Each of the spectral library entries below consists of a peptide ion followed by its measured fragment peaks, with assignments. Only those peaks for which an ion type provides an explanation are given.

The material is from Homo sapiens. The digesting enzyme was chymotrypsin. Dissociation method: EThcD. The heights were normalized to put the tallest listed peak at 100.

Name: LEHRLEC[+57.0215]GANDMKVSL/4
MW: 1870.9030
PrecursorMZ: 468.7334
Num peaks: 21
215.140 37 a2
243.134 44 b2
506.754 34 c8^2
542.273 47 c9^2
553.321 100 c4
557.609 44 c14^3
557.943 60 c14^3+i
561.319 63 z5
580.944 53 b15^3
586.620 56 c15^3
599.294 96 c10^2
632.355 45 b5-17
656.807 95 c11^2
660.807 44 z12^2
676.346 63 z6
790.389 43 z7
795.446 54 c6
807.390 54 z14^2
835.908 50 c14^2
836.411 58 c14^2+i
861.426 44 z8
Estimated confidence: firm, 99%